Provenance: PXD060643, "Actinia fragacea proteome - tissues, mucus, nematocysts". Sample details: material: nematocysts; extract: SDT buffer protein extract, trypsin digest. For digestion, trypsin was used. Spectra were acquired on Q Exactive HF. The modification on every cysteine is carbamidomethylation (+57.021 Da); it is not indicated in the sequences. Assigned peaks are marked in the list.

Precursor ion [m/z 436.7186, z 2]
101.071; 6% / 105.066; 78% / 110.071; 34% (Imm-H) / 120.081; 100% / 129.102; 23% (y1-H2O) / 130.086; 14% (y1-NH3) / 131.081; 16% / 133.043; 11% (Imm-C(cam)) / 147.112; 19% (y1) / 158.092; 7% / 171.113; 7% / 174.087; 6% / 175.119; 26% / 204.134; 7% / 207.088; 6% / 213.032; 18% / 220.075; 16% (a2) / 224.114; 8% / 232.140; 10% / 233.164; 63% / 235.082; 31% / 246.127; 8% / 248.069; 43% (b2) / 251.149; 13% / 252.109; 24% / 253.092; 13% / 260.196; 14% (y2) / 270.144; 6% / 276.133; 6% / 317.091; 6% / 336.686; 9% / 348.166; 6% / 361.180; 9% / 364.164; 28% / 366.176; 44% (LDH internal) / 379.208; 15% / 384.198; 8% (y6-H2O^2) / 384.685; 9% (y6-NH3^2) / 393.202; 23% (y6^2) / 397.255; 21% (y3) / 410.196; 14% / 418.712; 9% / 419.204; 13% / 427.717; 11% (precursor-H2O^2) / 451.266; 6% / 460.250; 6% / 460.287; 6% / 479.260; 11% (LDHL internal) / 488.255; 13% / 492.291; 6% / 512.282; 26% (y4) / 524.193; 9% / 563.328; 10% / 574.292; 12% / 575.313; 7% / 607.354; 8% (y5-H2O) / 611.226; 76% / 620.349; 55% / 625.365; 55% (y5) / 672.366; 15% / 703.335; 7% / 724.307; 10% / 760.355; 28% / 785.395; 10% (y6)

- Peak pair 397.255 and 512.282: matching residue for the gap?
  Between the peaks lies a gap of 115.027, matching aspartate (D), for which the residue mass is 115.027.

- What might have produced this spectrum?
  SCLDHLK
How sure: 0.99

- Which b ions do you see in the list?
  b2.

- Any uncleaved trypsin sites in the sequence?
  None were missed.

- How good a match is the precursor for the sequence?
  Expected m/z 436.7184; deviation +0.5 ppm.

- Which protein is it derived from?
  Uncharacterized protein LOC116295620 isoform X1 (LOC116295620, A0A6P8I381, Actinia tenebrosa), residues 85 to 91 (other genes whose proteins hold it: 2).